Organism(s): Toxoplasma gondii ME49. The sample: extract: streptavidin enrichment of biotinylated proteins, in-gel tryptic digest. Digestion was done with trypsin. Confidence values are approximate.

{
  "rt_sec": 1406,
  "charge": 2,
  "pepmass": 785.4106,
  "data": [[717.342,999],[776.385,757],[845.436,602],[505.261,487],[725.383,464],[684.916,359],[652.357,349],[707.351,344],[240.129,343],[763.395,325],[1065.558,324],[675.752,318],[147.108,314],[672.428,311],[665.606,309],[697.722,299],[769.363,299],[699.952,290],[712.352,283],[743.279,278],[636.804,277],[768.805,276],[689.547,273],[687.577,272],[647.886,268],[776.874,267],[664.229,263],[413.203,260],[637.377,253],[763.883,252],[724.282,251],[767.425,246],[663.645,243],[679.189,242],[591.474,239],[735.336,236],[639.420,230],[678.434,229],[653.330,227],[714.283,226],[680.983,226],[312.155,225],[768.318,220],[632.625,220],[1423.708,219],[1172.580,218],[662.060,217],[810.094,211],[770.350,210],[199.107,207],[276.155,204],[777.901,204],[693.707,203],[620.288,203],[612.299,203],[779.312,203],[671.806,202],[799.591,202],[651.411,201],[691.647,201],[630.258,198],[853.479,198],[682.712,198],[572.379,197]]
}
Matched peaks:
  717.342 y7
  845.436 y8
  505.261 y5
  725.383 b7
  1065.558 b10
  712.352 b14++
  413.203 b4
  312.155 internal PVD
  1423.708 b14
  199.107 b2
  276.155 y2
  620.288 y6
  612.299 b6
  853.479 b8
Interpretation: TPVDQALKPN[+0.9840]SAAEK
Probability correct: 98%
Mods: deamidation on N10
Calculated monoisotopic mass: 1568.8046 Da
Precursor error: +1.3 ppm
Share of listed intensity explained: 27%
Bond coverage: 9 of 14
Precursor neutral mass: 1568.807 Da